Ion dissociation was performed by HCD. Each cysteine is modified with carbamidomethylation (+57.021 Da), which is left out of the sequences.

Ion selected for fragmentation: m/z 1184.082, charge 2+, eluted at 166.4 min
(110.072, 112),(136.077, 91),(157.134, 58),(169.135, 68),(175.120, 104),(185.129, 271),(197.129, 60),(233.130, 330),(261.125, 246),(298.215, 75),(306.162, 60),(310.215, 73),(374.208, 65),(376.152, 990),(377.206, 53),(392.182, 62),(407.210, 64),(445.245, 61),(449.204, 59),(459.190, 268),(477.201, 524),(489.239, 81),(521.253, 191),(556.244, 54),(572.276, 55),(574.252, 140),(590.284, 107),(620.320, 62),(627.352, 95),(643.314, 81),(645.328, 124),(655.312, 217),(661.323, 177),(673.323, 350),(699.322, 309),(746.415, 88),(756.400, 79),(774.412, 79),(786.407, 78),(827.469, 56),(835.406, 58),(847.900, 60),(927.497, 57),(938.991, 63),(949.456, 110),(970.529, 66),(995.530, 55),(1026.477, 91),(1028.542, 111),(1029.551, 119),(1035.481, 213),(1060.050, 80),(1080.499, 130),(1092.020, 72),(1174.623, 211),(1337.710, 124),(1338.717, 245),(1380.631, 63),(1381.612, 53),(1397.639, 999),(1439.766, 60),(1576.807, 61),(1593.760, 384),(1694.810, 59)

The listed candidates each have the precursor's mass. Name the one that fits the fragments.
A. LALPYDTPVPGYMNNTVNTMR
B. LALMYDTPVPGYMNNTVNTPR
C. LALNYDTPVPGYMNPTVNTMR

Choose A, LALPYDTPVPGYMNNTVNTMR. For the b and y ions, the match counts are 19 for A, 5 for B and 10 for C.

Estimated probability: 0.99
Matched peaks:
175.12: y1
306.16: y2
407.21: y3
521.25: y4
620.32: y5
835.41: y7
949.46: y8
1080.50: y9
1397.64: y12
699.32: y12 2+
1593.76: y14
1694.81: y15
847.90: y15 2+
1035.48: y18 2+
1092.02: y19 2+
185.13: b2
298.22: b3
774.41: b7
970.53: b9
1026.48: y18-H2O 2+
756.40: b7-H2O
157.13: a2
746.42: a7
374.21: internal LPY
376.15: internal PYD
445.25: internal ALPY
477.20: internal PYDT
489.24: internal LPYD
574.25: internal PYDTP
673.32: internal PYDTPV
136.08: imm Y